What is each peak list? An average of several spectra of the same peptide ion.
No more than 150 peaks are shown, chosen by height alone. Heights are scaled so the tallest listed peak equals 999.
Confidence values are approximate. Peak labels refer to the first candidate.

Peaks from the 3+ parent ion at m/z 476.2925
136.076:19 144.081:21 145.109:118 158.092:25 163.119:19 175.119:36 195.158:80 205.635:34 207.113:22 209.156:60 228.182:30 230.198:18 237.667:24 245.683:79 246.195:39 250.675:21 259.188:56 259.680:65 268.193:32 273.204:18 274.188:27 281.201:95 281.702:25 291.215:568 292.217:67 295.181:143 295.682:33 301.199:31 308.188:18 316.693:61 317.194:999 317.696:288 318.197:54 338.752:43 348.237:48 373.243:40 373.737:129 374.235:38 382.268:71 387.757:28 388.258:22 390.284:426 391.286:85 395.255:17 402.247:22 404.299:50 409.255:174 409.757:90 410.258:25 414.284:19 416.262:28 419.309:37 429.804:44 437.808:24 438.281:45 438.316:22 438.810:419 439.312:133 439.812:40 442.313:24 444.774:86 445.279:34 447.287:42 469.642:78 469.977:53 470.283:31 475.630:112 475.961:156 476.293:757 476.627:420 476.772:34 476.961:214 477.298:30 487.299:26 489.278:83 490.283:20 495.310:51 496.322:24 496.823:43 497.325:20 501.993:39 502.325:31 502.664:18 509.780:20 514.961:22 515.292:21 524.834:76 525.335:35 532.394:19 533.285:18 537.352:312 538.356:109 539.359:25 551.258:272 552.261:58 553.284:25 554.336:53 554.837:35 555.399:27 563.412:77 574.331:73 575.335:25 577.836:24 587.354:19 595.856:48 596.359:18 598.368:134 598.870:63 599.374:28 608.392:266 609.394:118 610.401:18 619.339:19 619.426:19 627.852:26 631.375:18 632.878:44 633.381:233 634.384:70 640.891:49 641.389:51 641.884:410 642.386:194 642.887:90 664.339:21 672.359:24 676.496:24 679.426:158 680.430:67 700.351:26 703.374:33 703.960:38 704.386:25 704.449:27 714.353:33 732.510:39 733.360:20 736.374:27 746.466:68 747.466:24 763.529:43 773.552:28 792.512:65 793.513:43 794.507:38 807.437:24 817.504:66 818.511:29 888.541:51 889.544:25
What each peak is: 291.215 y1, 563.412 y2, 676.496 y3, 338.752 y3²⁺, 763.529 y4, 382.268 y4²⁺, 438.810 y5²⁺, 496.322 y6²⁺, 524.834 y7²⁺, 598.368 y8²⁺, 551.258 b4, 664.339 b5, 273.204 y1-H2O, 274.188 y1-NH3, 429.804 y5-H2O²⁺, 733.360 b6-H2O, 476.293 parent³⁺, 145.109 tag ion, 292.217 y1 isotope, 439.312 y5²⁺ isotope, 439.812 y5²⁺ 2nd isotope, 476.627 parent³⁺ isotope, 476.961 parent³⁺ 2nd isotope, 477.298 parent³⁺ 3rd isotope, 525.335 y7²⁺ isotope, 552.261 b4 isotope, 598.870 y8²⁺ isotope, 599.374 y8²⁺ 2nd isotope
Shortlist: {"[iTRAQ4plex]-SFGDLSLK[iTRAQ4plex]K[iTRAQ4plex]": "99%"}
Modifications: an iTRAQ 4-plex tag on the N-terminus, an iTRAQ 4-plex tag on K8 and an iTRAQ 4-plex tag on K9
Explained intensity: 32%
Bond coverage: 8 of 8
Order not shown by the fragments: none

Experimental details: Source organism: Plasmodium falciparum. Precursor fragmentation: HCD.